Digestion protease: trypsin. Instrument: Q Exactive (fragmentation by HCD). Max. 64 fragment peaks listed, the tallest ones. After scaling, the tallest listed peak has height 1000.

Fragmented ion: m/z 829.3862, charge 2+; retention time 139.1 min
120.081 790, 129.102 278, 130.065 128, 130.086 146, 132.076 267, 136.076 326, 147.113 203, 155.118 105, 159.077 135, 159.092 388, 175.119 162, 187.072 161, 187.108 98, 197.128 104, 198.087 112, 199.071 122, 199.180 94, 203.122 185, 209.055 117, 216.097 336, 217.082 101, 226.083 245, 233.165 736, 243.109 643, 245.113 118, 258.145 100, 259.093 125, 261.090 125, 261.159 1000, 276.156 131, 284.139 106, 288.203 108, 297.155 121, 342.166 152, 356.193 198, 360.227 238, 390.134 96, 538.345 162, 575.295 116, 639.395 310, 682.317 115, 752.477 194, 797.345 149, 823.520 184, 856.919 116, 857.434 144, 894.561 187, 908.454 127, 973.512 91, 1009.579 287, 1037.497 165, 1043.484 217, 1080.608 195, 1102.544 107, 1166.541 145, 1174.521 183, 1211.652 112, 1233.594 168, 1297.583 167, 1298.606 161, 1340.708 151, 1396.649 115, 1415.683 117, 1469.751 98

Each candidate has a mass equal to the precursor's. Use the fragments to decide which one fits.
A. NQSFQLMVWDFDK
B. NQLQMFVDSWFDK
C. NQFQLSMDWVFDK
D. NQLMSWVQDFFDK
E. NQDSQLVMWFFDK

Best fit: B
A count of matched b and y ions gives 4 for A, 9 for B, 4 for C, 5 for D and 4 for E.

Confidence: 0.99
Assignments: imm(F) (120.081), y_1-H2O+ (129.102), y_1-NH3+ (130.086), y_1+ (147.113), imm(W) (159.092), b_2-NH3+ (226.083), b_2+ (243.109), y_2-NH3+ (245.113), b_3+ (356.193), y_5+ (682.317), y_6+ (797.345), y_8+ (1043.484), y_9+ (1174.521), b_11+ (1396.649), y_11+ (1415.683)
Looks chimeric with: VSQSEDQGWEEMADAAITHLLR, 3+, precursor 829.39. Ions: y_1+ (175.119), b_2+ (187.108), y_2+ (288.203), y_4+ (538.345), y_5+ (639.395), y_6+ (752.477), y_7+ (823.520), y_9+ (1009.579), y_11+ (1211.652), y_13+ (1469.751)